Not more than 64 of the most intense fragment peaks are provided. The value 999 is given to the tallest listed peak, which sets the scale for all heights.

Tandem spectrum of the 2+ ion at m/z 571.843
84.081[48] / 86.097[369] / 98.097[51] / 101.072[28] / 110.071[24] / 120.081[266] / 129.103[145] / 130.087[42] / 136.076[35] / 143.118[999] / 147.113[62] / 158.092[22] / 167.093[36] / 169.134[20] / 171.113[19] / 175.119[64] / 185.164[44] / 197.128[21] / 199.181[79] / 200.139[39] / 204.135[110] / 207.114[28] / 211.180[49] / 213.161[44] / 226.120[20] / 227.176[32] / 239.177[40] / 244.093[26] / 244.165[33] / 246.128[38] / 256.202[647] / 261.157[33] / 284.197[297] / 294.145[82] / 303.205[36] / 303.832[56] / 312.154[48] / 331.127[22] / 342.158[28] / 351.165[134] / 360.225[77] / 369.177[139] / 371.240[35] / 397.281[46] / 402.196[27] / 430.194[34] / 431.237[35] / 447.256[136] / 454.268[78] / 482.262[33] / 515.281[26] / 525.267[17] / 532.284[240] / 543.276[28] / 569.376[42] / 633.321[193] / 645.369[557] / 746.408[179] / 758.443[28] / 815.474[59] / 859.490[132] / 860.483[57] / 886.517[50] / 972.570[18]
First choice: (+57.02)-ILIIGESGVGK 90%
Elemental formula: C51H91N13O16; Share of listed intensity explained: 57%; Protein: Ras-related protein Rab-18 (Rab18, P35293); Precursor neutral mass: 1141.671 Da; Order not fixed by the main ion series: G5-E6
Peak identities: y1 = 147.113 | y2 = 204.135 | y3 = 303.205 | y4 = 360.225 | y5 = 447.256 | y7 = 633.321 | y8 = 746.408 | y9 = 859.490 | y10 = 972.570 | b1 = 171.113 | b2 = 284.197 | b3 = 397.281 | y1-H2O = 129.103 | y1-NH3 = 130.087 | a1 = 143.118 | a2 = 256.202 | internal LI-CO = 199.181 | internal LI = 227.176 | internal GESG = 331.127 | K-NH3 immonium = 84.081 | L/I immonium = 86.097

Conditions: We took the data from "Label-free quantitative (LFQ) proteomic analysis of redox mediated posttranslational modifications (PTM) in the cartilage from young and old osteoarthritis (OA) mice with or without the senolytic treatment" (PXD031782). Sampled organism(s): Mus musculus. The study asks whether intra-articular senolytic treatment (UBX0101, a p53/MDM2 interaction inhibitor) changes oxidative post-translational modifications (advanced glycation and lipoxidation end products) and protein abundance in knee joint cartilage of young and aged mice with surgically induced osteoarthritis. Young (10 week) and aged (19 month) male mice received anterior cruciate ligament transection and then vehicle or UBX0101 injections, and cartilage proteins were analysed by label-free proteomics. Experimental condition: strain: C57BL/6; material: knee joint cartilage; health: osteoarthritis (anterior cruciate ligament transection). Digestion of the proteins employed trypsin. Source instrument: Q Exactive HF.